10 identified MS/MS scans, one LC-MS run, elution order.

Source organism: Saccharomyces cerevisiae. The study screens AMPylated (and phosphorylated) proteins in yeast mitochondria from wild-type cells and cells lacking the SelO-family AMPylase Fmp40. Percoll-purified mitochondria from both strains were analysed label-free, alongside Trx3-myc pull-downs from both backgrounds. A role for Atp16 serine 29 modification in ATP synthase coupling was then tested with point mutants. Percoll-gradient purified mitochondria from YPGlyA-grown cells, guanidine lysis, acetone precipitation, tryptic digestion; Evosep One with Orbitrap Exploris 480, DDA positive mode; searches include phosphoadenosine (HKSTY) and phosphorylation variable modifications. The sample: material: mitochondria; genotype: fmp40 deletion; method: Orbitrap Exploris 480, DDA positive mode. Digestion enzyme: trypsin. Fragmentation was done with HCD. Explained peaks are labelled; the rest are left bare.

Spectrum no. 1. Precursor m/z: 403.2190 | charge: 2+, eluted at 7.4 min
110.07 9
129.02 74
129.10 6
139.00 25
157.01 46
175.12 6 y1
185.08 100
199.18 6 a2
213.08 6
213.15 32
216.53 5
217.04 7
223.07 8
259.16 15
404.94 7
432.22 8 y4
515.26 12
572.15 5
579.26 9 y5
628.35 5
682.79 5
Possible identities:
1. ILM[+15.9949]GAER - good
Chemical formula: C33H60N10O11S
Residues the ladder does not order: G4-E6

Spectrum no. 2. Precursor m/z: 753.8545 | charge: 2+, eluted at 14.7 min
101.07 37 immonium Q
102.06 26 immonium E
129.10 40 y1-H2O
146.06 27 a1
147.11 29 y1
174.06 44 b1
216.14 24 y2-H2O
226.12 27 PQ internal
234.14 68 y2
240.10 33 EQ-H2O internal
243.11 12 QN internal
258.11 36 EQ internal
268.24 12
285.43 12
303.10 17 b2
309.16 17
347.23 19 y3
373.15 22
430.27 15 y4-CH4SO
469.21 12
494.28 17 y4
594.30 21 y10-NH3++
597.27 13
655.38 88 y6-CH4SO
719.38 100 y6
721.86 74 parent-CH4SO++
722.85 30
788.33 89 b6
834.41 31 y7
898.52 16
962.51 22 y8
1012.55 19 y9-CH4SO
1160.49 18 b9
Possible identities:
1. [+42.0106]-MEQNKDPQM[+15.9949]ISK - firm
Chemical formula: C61H103N17O23S2
Residues the ladder does not order: Q3-N4, P7-Q8

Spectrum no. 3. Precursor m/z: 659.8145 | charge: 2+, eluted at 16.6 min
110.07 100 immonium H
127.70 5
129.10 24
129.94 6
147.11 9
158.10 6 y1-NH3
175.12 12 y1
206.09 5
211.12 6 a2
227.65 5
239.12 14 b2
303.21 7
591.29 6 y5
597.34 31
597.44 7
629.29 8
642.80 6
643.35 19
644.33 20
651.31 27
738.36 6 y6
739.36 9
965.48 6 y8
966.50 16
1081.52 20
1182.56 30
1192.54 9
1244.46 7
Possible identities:
1. HTDNLFNSQSR - firm
Chemical formula: C54H83N19O20
Residues the ladder does not order: H1-T2, N4-L5, N7-S10

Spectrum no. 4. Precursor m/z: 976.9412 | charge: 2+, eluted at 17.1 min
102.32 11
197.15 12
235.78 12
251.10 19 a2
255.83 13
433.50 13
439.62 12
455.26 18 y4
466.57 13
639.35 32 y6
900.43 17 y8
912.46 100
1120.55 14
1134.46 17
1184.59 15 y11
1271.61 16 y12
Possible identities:
1. DYSTNTSGNINM[+15.9949]PSPNPK - good
Chemical formula: C80H125N23O32S
Residues the ladder does not order: D1-T6, G8-I10, N11-M12, P13-S14, P15-K18

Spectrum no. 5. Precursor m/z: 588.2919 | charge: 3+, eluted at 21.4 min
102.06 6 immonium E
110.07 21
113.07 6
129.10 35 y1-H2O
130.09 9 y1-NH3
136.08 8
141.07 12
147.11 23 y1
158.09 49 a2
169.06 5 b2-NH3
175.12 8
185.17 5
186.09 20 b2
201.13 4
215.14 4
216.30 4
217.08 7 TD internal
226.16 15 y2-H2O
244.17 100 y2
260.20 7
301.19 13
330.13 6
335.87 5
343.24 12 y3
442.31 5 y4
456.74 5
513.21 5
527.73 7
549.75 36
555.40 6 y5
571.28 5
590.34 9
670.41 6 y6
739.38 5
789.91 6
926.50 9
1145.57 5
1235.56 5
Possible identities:
1. NATGM[+15.9949]KEDETDIVVPK - good
Chemical formula: C73H123N19O29S
Residues the ladder does not order: N1-A2, T3-T10

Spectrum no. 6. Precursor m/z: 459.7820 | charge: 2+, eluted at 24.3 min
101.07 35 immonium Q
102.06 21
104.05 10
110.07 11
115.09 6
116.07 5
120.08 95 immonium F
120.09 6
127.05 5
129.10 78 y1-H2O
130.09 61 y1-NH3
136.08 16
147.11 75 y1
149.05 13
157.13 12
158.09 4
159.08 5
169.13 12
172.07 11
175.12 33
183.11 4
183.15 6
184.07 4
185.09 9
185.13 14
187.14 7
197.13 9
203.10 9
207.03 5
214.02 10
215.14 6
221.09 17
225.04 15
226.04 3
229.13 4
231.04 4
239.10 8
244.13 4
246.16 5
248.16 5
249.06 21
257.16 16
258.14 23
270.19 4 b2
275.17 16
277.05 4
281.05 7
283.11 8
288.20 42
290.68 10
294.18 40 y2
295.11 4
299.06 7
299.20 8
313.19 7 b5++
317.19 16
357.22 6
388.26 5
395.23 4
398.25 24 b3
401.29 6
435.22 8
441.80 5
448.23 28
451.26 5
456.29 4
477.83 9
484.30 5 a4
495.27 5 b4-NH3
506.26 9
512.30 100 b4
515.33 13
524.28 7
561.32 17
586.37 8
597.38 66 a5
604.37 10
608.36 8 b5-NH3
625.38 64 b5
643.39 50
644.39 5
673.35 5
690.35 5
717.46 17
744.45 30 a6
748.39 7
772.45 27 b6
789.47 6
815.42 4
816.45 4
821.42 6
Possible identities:
1. RLQNIFK - good
Chemical formula: C42H71N13O10
Residues the ladder does not order: R1-L2

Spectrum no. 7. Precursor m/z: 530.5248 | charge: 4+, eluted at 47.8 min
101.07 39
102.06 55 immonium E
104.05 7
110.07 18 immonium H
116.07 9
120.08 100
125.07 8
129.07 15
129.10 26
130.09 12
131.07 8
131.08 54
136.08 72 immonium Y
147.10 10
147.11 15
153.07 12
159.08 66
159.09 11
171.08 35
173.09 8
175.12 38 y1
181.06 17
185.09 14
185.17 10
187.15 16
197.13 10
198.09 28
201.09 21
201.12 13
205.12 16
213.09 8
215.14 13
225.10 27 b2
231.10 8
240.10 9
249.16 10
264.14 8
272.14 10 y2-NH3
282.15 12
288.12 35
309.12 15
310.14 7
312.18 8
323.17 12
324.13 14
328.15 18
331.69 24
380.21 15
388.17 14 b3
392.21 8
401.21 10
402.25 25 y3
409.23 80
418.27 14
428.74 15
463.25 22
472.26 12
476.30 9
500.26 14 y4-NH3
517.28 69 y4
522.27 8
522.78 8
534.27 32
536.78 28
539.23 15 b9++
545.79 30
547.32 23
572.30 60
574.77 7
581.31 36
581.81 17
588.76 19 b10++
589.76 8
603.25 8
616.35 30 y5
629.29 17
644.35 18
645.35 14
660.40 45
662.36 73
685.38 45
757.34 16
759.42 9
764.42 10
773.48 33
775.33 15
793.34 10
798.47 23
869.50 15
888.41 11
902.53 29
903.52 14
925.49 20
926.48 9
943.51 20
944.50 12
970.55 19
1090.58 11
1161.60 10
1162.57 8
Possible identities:
1. SHYTETDKDVITLVDLNR - good
Chemical formula: C91H147N25O33
Residues the ladder does not order: S1-H2, T4-D9, I11-L13, L16-N17
Probable second peptide in the scan: TGTETMTALLYPHR (3+), giving 159.08 [b2], 312.18 [y2], 409.23 [y3], 572.30 [y4], 685.38 [y5], 793.34 [b8], 798.47 [y6], 869.50 [y7]

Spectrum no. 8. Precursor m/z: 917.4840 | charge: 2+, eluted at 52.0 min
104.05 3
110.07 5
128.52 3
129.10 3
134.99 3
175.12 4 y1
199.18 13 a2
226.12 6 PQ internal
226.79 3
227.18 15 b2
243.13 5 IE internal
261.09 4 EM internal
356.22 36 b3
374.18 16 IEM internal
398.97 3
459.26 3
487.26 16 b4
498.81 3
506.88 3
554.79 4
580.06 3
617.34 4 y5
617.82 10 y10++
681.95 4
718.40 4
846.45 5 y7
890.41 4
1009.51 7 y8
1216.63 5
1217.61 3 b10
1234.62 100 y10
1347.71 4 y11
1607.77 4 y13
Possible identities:
1. IIEMIPQYQTSIQNR - firm
Chemical formula: C80H132N22O25S
Residues the ladder does not order: P6-Q7, Q9-T10, S11-N14

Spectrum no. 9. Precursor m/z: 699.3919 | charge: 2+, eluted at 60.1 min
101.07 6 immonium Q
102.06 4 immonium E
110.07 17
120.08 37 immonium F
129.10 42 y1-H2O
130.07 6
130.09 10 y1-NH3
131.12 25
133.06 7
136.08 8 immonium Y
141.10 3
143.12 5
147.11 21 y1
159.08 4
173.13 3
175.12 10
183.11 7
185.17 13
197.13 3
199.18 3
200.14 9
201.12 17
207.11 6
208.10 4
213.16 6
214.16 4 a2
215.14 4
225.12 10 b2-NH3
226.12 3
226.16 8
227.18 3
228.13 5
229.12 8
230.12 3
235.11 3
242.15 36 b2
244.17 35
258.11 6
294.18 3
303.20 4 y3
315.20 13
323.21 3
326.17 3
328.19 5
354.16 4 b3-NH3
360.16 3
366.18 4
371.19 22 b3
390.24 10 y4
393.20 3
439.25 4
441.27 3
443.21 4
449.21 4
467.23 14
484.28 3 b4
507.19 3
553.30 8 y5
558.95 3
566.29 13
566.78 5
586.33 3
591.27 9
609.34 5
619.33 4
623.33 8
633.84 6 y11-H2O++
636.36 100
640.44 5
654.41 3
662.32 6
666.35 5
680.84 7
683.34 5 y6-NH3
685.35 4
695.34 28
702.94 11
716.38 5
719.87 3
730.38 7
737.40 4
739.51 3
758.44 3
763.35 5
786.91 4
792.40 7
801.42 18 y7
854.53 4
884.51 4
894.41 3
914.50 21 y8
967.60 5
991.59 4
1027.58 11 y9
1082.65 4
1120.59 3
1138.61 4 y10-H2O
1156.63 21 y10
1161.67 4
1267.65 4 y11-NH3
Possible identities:
1. LQEIITFYSGVK - firm
Chemical formula: C66H104N14O19
Residues the ladder does not order: L1-Q2, T6-F7, G10-V11

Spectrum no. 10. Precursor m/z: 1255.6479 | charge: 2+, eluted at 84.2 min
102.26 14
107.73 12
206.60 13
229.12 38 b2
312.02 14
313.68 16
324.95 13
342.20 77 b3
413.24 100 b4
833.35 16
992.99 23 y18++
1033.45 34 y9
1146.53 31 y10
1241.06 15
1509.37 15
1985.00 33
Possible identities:
1. DLIAIPNSELNALLAEQQDEEGK - good
Chemical formula: C107H176N28O41
Residues the ladder does not order: D1-L2, P6-L13, A15-K23